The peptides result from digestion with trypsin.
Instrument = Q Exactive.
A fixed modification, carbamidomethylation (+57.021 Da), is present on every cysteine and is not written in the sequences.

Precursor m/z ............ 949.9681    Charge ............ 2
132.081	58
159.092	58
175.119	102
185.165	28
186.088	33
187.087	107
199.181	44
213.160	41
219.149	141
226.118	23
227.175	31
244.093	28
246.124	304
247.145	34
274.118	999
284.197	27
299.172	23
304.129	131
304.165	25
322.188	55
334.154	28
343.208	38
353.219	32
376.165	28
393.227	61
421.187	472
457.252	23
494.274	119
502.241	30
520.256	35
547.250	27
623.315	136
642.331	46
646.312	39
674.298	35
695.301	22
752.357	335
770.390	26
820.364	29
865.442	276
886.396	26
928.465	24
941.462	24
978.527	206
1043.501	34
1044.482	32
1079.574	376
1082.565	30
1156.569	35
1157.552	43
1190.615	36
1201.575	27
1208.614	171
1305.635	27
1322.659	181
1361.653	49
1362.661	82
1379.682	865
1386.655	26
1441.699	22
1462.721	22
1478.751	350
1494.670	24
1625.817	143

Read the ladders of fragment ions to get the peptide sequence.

At charge 2+, a precursor m/z of 949.9681 gives a neutral mass of 1897.922 Da.

y ladder, read from the C-terminal end, beginning with water plus a proton (19.018):
y1 175.119: +156.101 = R
y2 322.188: +147.069 = F
y3 393.227: +71.039 = A
y4 494.274: +101.047 = T
y5 623.315: +129.041 = E
y6 752.357: +129.042 = E
y7 865.442: +113.085 = L/I
y8 978.527: +113.085 = L/I
y9 1079.574: +101.047 = T
y10 1208.614: +129.040 = possibly E
y11 1322.659: +114.045 = N
y12 1379.682: +57.023 = G
y13 1478.751: +99.069 = V
y14 1625.817: +147.066 = F
Step from the final y ion to the whole peptide (MH+): 273.11 = perhaps C(+57.02) + L/I, or S + W (order unknown)

Series: b; read from: N-terminus; start: a proton (1.007):
b2 274.118: +273.111 = perhaps C(+57.02) + L/I, or S + W (order unknown)
b3 421.187: +147.069 = F
b4 520.256: +99.069 = V
b ion 820.364: +300.108 = perhaps H + Y, or N + W (order unknown)

So far the sequence reads {273.111}FVGN{129.040}TLLEETAFR, with masses in place of the unread parts. Each L may be isoleucine.

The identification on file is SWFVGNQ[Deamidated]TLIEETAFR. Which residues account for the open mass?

273.111 = SW (calculated 273.111)
129.040 = Q[Deamidated] (calculated 129.043)
Whole peptide: calculated 1897.921 Da, measured 1897.922.

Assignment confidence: 99%
Ion assignments: 159.09 (Imm-W) | 175.12 (y1) | 199.18 (internal-LI-CO) | 219.15 (internal-FV-CO) | 227.18 (internal-LI) | 244.09 (internal-NQ[Deamidated]) | 246.12 (a2) | 247.15 (internal-FV) | 274.12 (b2) | 304.17 (internal-FVG) | 322.19 (y2) | 334.15 (internal-WF) | 393.23 (y3) | 421.19 (b3) | 494.27 (y4) | 502.24 (b4-H2O) | 520.26 (b4) | 623.32 (y5) | 674.30 (b6-NH3) | 752.36 (y6) | 820.36 (b7) | 865.44 (y7) | 941.46 (p-NH3^2) | 978.53 (y8) | 1079.57 (y9) | 1190.62 (y10-H2O) | 1208.61 (y10) | 1305.64 (y11-NH3) | 1322.66 (y11) | 1362.66 (y12-NH3) | 1379.68 (y12) | 1478.75 (y13) | 1625.82 (y14)